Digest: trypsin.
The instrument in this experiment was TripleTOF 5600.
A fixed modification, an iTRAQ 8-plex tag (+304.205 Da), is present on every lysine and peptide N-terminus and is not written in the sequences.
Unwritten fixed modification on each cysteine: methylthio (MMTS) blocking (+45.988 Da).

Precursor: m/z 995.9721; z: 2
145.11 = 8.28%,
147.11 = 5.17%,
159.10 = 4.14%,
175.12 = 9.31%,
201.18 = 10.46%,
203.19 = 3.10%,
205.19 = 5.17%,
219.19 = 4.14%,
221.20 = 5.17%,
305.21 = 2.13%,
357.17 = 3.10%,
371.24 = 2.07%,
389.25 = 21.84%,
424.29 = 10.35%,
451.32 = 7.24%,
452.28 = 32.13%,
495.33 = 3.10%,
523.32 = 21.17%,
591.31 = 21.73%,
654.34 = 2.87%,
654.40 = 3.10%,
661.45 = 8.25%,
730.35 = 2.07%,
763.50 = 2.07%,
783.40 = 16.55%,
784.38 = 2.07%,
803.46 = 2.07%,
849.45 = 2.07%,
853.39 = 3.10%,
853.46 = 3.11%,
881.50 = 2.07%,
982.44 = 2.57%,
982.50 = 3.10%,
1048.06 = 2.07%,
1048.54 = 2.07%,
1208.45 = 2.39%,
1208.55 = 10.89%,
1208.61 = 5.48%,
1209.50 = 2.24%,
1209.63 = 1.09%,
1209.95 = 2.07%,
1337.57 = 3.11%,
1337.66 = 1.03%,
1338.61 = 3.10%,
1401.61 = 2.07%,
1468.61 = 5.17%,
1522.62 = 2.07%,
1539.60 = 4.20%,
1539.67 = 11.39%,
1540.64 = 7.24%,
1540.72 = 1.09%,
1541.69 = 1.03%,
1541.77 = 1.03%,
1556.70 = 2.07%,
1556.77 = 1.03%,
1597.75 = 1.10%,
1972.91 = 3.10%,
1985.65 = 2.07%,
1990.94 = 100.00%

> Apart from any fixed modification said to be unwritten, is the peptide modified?
Negative.

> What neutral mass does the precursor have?
The calculation (m/z − 1.00728) × 2 returns 1989.930 Da.

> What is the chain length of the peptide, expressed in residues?
Number of residues: 14.

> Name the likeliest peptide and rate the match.
  FAMEPEEFDSDTLR, high

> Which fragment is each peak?
* 175.12 = y_1
* 389.25 = y_3
* 591.31 = y_5
* 982.44 = y_8
* 1208.55 = y_10
* 1337.57 = y_11
* 1468.61 = y_12
* 1539.67 = y_13
* 452.28 = b_1
* 523.32 = b_2
* 783.40 = b_4
* 371.24 = y_3-H2O
* 1522.62 = y_13-NH3
* 424.29 = a_1
* 495.33 = a_2
* 1990.94 = precursor

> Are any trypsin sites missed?
No missed cleavages.

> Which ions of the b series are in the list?
b1, b2 and b4.